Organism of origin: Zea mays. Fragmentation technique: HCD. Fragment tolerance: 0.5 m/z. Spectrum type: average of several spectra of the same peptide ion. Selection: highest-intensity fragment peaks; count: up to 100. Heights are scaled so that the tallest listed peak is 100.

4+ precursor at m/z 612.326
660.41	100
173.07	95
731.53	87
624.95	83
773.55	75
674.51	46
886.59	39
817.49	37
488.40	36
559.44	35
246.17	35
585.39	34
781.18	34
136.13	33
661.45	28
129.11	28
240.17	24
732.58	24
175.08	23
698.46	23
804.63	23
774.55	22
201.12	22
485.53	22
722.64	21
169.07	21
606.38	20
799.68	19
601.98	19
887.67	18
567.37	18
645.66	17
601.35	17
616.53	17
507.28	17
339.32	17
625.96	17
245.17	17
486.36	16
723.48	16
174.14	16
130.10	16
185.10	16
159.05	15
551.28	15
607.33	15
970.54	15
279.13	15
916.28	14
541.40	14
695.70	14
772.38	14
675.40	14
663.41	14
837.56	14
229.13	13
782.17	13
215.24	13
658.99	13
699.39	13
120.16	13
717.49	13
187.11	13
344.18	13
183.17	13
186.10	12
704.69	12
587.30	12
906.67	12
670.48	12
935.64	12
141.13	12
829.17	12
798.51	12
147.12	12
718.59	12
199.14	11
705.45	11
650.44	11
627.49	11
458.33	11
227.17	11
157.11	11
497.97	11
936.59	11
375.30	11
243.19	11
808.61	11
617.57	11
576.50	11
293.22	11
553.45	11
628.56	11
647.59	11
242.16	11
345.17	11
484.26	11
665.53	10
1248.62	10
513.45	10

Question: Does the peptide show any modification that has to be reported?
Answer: Negative.

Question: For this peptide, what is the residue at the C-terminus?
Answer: R, that is, arginine.

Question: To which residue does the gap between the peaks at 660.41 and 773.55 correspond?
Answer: The observed gap, 113.14, agrees with the residue mass of leucine or isoleucine (L/I), 113.08.

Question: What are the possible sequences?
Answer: PHHNVITGNYDVNVLITALEAR, very high

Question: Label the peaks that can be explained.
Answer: 136.13 [imm(Y)]; 175.08 [y1]; 246.17 [y2]; 293.22 [b5²⁺]; 375.30 [y3]; 458.33 [a4]; 488.40 [y4]; 541.40 [y5-H2O]; 559.44 [y5]; 567.37 [b5-H2O or b10²⁺]; 585.39 [b5]; 624.95 [b11²⁺]; 660.41 [y6]; 661.45 [y6 iso1]; 670.48 [a6]; 674.51 [b12²⁺]; 698.46 [b6]; 699.39 [b6 iso1]; 731.53 [b13²⁺]; 773.55 [y7]; 774.55 [y7 iso1]; 781.18 [b14²⁺]; 837.56 [b15²⁺]; 886.59 [y8]; 887.67 [y8 iso1]; 970.54 [b9]; 1248.62 [b11]

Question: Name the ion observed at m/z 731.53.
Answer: m/z 731.53 is identified as b13²⁺, representing the first 13 residues (PHHNVITGNYDVN), charge 2+.